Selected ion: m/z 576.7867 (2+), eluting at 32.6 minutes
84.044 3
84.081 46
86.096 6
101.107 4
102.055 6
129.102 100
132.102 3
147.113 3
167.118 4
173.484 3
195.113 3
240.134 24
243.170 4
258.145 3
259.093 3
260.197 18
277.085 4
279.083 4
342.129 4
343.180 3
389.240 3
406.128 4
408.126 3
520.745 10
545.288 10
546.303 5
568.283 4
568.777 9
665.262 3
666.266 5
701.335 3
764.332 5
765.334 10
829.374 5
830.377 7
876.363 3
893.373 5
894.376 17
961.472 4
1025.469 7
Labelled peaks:
ion	m/z
y1	132.102
y2	260.197
y3	389.240
b5	665.262
b6	764.332
b7	893.373
y2-NH3	243.170
b3-CH4SO	343.180
b7-CH4SO	829.374
a1	101.107
Imm-E-H2O	84.044
Imm-K-NH3	84.081
Imm-L/I	86.096
Imm-E	102.055
Best candidate: KMM[Oxidation]EEVEKL
Confidence: 0.80
Competing matches: KM[Oxidation]MEEVEKL (0.20)
Localization is not certain.
Species: Homo sapiens

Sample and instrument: Origin (species): Homo sapiens. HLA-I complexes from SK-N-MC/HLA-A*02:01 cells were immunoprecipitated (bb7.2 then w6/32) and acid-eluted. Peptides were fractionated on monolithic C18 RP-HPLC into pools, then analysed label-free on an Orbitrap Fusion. Recorded for this sample: run type: fraction series; strain: SK-N-MC expressing HLA-A*02:01; material: cells; health: Ewing sarcoma; treatment: interferon gamma; dose: 100 IU/mL; time: 24 h; extract: HLA class I peptides (bb7.2 immunoprecipitation); fraction: 8. Digestion: none; peptides measured without protease treatment. How were the spectra acquired? On Orbitrap Fusion, using HCD.